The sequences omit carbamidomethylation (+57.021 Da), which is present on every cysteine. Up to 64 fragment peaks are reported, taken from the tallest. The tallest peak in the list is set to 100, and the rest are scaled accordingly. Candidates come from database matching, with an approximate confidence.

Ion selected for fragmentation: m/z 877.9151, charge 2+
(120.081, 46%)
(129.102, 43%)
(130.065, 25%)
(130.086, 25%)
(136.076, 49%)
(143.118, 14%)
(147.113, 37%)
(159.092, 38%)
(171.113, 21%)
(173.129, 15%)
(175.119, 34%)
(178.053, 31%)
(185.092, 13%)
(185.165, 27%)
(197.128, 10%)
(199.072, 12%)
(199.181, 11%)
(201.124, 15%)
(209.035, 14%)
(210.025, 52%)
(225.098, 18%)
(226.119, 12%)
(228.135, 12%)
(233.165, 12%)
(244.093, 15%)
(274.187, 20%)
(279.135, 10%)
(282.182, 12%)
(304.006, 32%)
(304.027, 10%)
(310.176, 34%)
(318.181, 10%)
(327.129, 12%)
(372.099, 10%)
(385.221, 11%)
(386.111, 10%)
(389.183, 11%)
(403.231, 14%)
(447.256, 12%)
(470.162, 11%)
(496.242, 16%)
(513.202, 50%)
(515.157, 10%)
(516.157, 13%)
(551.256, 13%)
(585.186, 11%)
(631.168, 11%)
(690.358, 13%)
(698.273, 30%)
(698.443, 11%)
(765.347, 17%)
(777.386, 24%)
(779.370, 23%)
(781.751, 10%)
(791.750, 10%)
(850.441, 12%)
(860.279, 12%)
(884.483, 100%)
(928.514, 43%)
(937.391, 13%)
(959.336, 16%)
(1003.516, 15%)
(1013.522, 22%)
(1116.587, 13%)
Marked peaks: 120.081 is imm. F | 928.514 is y8 | 175.119 is y1 | 698.273 is b6 | 171.113 is b2 | 274.187 is y2 | 143.118 is a2 | 403.231 is y3 | 385.221 is y3-H2O | 585.186 is b5 | 318.181 is b3
Suggested sequence: AVFVDLEPTVIDEVR plus an iron(III) ion in place of three protons (+52.911 Da), site not determined
Confidence in the match: good, 90%
Next best: nothing close
Observed mass: 1753.816 Da

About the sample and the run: Sampled organism(s): Homo sapiens. Single-cell label-free proteomics compared human oocytes at the germinal vesicle (immature) stage with metaphase II oocytes matured in vitro or in vivo, to describe protein changes during maturation and heterogeneity of in vitro matured oocytes. Several oocytes were often taken from the same donor. The proteins underwent trypsin digestion. These are HCD spectra acquired on Q Exactive HF.